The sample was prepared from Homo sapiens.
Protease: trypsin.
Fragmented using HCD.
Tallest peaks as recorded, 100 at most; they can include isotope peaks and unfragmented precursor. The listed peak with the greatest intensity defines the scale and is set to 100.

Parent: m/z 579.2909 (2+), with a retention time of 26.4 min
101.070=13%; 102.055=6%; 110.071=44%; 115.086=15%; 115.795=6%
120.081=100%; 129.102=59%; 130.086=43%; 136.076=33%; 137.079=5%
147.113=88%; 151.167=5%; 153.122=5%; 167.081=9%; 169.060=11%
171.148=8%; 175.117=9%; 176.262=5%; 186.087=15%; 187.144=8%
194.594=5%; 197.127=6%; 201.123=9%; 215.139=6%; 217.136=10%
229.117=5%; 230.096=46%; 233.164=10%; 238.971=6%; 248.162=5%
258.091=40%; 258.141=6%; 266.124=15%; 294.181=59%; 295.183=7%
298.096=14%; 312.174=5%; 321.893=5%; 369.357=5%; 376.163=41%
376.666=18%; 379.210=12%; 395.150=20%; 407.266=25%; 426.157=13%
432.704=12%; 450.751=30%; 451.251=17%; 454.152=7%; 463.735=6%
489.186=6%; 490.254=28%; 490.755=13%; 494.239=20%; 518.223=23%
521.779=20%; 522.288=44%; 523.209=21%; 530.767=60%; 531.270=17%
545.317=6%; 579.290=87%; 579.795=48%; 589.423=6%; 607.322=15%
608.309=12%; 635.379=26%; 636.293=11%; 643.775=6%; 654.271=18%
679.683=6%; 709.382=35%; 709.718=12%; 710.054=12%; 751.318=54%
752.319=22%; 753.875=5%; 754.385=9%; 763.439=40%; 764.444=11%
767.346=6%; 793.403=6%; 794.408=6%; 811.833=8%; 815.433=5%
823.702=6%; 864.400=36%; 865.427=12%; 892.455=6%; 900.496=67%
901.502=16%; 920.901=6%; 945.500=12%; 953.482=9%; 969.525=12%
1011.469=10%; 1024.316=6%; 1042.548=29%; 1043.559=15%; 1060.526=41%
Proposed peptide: PC(cam)HQIDLFK (99%)
PTMs: carbamidomethylation on C2
Formula: C52H80N14O14S
Theoretical neutral mass: 1156.5699 Da
Share of listed intensity explained: 69%
Cleavages seen: 8 of 8
Protein: Glycine amidinotransferase, mitochondrial (GATM, P50440)
Residues: 323-331
Protein's organism: Homo sapiens
Measured neutral mass: 1156.567 Da
Order not shown by the fragments: none
Labelled peaks: 101.070 [Imm-Q] | 110.071 [Imm-H] | 120.081 [Imm-F] | 129.102 [y1-H2O] | 130.086 [y1-NH3] | 147.113 [y1] | 201.123 [internal ID-CO] | 229.117 [internal ID] | 230.096 [a2] | 258.091 [b2] | 266.124 [internal HQ] | 294.181 [y2] | 295.183 [y2+i] | 298.096 [internal C(cam)H] | 376.163 [b6²⁺] | 376.666 [b6²⁺+i] | 379.210 [internal HQI] | 395.150 [b3] | 407.266 [y3] | 426.157 [internal C(cam)HQ] | 432.704 [b7²⁺] | 450.751 [y7²⁺] | 451.251 [y7²⁺+i] | 494.239 [internal HQID] | 522.288 [y4] | 523.209 [b4] | 530.767 [y8²⁺] | 531.270 [y8²⁺+i] | 579.290 [precursor²⁺] | 579.795 [precursor²⁺+i] | 635.379 [y5] | 636.293 [b5] | 751.318 [b6] | 752.319 [b6+i] | 763.439 [y6] | 764.444 [y6+i] | 864.400 [b7] | 900.496 [y7] | 901.502 [y7+i] | 1011.469 [b8] | 1060.526 [y8]